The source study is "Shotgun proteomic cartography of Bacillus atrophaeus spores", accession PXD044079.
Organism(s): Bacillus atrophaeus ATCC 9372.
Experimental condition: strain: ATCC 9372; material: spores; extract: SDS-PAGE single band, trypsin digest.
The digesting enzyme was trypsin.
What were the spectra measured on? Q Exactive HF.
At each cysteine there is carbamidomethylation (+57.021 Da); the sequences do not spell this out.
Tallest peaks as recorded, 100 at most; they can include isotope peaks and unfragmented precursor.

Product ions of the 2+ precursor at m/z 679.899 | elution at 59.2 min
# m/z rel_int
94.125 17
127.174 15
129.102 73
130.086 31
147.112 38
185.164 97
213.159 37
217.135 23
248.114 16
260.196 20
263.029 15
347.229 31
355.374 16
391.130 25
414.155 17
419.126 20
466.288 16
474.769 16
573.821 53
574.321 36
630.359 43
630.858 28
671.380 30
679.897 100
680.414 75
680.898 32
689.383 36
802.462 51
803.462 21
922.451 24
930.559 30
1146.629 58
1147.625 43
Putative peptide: VLSEKINVESIK
Estimated confidence: confident
Molecular formula: C60H107N15O20
Theoretical neutral mass: 1357.7817 Da
Explained intensity: 72%
Source protein: Beta-ketoacyl synthase (BATR1942_00930, A0ABM9SYB9)
Protein positions: 9-20
Organism: Bacillus atrophaeus
Peak annotations: 679.897 [parent++] | 185.164 [a2] | 129.102 [y1-H2O] | 1146.629 [y10] | 573.821 [y10++] | 802.462 [y7] | 630.359 [y11++] | 1147.625 [y10 isotope] | 147.112 [y1] | 213.159 [b2] | 689.383 [y6] | 574.321 [y10++ isotope] | 347.229 [y3] | 130.086 [y1-NH3] | 930.559 [y8] | 671.380 [parent-NH3++] | 630.858 [y11++ isotope] | 803.462 [y7 isotope] | 260.196 [y2]